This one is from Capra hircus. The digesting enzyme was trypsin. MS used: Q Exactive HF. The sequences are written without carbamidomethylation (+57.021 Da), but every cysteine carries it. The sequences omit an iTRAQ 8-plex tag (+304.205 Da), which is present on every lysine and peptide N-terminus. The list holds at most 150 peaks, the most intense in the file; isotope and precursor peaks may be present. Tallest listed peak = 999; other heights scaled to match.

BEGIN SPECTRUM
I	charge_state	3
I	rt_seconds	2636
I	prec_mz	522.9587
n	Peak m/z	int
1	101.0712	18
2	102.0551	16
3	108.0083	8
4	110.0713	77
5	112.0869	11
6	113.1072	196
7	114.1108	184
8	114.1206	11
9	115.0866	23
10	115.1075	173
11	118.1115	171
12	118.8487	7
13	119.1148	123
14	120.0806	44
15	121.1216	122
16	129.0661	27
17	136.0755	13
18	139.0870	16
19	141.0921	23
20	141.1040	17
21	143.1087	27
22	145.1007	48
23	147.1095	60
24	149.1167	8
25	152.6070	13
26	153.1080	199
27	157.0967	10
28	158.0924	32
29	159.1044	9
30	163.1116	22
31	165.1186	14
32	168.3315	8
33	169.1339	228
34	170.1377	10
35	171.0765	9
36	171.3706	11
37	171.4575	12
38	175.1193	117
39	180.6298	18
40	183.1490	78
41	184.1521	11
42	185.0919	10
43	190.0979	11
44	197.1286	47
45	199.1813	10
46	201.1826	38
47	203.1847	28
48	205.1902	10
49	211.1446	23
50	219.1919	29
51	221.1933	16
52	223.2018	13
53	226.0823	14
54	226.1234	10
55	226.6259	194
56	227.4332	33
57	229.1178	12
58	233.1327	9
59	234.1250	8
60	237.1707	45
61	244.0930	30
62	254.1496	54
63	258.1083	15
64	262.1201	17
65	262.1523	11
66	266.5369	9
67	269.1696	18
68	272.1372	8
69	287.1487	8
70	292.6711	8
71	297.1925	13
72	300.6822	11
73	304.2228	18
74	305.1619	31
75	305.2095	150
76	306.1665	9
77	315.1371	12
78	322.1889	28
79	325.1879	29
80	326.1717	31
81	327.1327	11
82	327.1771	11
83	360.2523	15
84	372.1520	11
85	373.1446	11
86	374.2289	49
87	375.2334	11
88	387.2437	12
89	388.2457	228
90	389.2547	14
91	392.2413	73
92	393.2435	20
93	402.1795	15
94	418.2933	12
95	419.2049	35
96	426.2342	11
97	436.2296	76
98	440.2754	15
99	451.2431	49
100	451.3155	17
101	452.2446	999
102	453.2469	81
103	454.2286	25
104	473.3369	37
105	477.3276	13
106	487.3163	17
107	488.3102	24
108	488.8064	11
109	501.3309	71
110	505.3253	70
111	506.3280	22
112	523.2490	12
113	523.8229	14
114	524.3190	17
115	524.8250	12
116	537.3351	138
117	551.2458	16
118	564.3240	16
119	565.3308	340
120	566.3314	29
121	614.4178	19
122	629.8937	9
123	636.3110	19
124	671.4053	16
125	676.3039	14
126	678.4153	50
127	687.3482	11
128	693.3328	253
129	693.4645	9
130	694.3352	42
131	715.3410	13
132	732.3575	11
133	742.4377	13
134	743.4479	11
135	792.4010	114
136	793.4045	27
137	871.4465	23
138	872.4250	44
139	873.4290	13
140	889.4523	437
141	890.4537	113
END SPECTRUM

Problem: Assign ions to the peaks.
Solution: 101.0712 -> int. GA-CO; 102.0551 -> immonium E; 112.0869 -> immonium R-NH3; 113.1072 -> reporter ion; 114.1108 -> reporter ion; 114.1206 -> reporter ion; 115.1075 -> reporter ion; 118.1115 -> reporter ion; 119.1148 -> reporter ion; 121.1216 -> reporter ion; 129.0661 -> int. GA; 157.0967 -> int. VG; 158.0924 -> y1-NH3; 169.1339 -> int. PV-CO; 170.1377 -> int. PV-CO isotope; 175.1193 -> y1; 183.1490 -> int. LP-CO; 184.1521 -> int. LP-CO isotope; 197.1286 -> int. PV; 211.1446 -> int. LP; 226.0823 -> int. EN-H2O; 234.1250 -> int. NF-CO; 244.0930 -> int. EN; 254.1496 -> int. PVG; 258.1083 -> int. GAE; 262.1201 -> int. NF; 305.1619 -> y2-NH3; 306.1665 -> y2-NH3 isotope; 322.1889 -> y2; 325.1879 -> int. PVGA; 372.1520 -> int. GAEN; 419.2049 -> y3-NH3; 436.2296 -> y3; 452.2446 -> b1; 453.2469 -> b1 isotope; 454.2286 -> int. PVGAE; 501.3309 -> b2-CH4SO; 537.3351 -> a2; 565.3308 -> b2; 566.3314 -> b2 isotope; 614.4178 -> b3-CH4SO; 636.3110 -> y5; 676.3039 -> y6-NH3; 678.4153 -> b3; 693.3328 -> y6; 694.3352 -> y6 isotope; 792.4010 -> y7; 793.4045 -> y7 isotope; 871.4465 -> y8-H2O; 872.4250 -> y8-NH3; 873.4290 -> y8-NH3 isotope; 889.4523 -> y8; 890.4537 -> y8 isotope

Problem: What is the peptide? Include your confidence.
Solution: M(ox)ILPVGAENFR (high)

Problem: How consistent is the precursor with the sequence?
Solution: The error is 0.0 ppm relative to the theoretical m/z of 522.9587.

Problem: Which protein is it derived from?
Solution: phosphopyruvate hydratase (A0A8C2RIZ0), residues 235 to 245 (shared; other genes: 8).